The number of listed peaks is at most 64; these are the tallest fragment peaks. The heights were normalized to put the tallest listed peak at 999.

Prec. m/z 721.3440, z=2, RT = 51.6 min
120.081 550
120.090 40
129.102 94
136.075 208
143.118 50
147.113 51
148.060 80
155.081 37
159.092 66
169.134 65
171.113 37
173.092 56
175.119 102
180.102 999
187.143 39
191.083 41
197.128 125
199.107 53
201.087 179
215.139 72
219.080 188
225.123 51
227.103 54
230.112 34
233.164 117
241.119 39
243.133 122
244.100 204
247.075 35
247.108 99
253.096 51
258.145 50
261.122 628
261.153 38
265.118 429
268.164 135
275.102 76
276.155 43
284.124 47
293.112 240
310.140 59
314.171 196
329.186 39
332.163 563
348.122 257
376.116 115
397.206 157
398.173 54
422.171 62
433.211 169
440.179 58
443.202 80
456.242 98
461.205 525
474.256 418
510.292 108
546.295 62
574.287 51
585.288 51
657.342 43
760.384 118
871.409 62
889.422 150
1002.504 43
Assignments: y1 +K = 147.113 | y2 +E = 276.155 | y4 +PT = 474.256 | y7 +GTQ = 760.384 | y8 +E = 889.422 | y9 +I = 1002.504 | b2 +EY = 293.112 | b3 +F = 440.179 | y1-H2O = 129.102 | y2-H2O = 258.145 | y4-H2O = 456.242 | y5-NH3 = 585.288 | y8-H2O = 871.409 | b2-H2O = 275.102 | b3-H2O = 422.171 | a2 = 265.118 | immonium F = 120.081 | immonium Y = 136.075
Hits:
1) EYFIEGTQPTEK (confidence 99%)
Calculated monoisotopic mass: 1440.6773 Da
Explained intensity: 31%
Cleavages seen: 7 of 11
From protein: Penicillin-binding protein 1A (mrcA, B4F031)
Species: Proteus mirabilis
Observed mass: 1440.673 Da
Order not fixed by the main ion series: E1-Y2, G6-Q8, P9-T10

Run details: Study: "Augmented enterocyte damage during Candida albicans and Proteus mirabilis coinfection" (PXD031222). The study covers Candida albicans and Proteus mirabilis HI4320. Sample details: strain: HI4320; medium: KBM cell culture medium; treatment: none (unconditioned medium); time: 5 h. Proteins were subjected to digestion with trypsin. MS used: Q Exactive HF.